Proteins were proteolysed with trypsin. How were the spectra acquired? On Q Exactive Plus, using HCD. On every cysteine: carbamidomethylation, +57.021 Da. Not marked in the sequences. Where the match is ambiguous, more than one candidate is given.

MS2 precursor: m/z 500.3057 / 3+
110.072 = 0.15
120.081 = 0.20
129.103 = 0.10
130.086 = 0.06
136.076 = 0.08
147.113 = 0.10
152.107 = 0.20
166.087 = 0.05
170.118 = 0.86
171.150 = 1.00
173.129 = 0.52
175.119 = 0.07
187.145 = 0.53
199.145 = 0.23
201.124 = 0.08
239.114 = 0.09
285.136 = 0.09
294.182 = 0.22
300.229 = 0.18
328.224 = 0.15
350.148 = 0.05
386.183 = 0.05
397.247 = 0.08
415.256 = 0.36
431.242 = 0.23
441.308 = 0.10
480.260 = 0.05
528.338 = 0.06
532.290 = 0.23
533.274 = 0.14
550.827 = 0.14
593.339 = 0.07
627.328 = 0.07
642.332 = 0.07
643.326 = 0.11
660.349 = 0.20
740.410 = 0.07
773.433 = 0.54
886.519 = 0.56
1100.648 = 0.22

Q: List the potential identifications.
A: VVSLK(+86.04)LLQTHFK
Probability correct: 0.90

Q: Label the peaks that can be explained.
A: 147.11: y1, 294.18: y2, 431.24: y3, 532.29: y4, 660.35: y5, 773.43: y6, 886.52: y7, 1100.65: y8, 550.83: y8++, 199.15: b2, 129.10: y1-H2O, 130.09: y1-NH3, 642.33: y5-H2O, 643.33: y5-NH3, 171.15: a2, 173.13: int. SL-CO, 201.12: int. SL, 239.11: int. TH, 285.14: int. HF, 300.23: int. LK(+86.04)-CO, 328.22: int. LK(+86.04), 386.18: int. THF, 397.25: int. SLK(+86.04)-H2O, 415.26: int. SLK(+86.04), 441.31: int. LK(+86.04)L, 480.26: int. LQTH, 528.34: int. SLK(+86.04)L, 110.07: H immonium, 120.08: F immonium

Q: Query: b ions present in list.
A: b2.

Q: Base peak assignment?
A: m/z 171.150 is a2: the first 2 residues (VV), charge 1+, minus CO.

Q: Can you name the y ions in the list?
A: y1, y2, y3, y4, y5, y6, y7 and y8.

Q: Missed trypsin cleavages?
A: None were missed.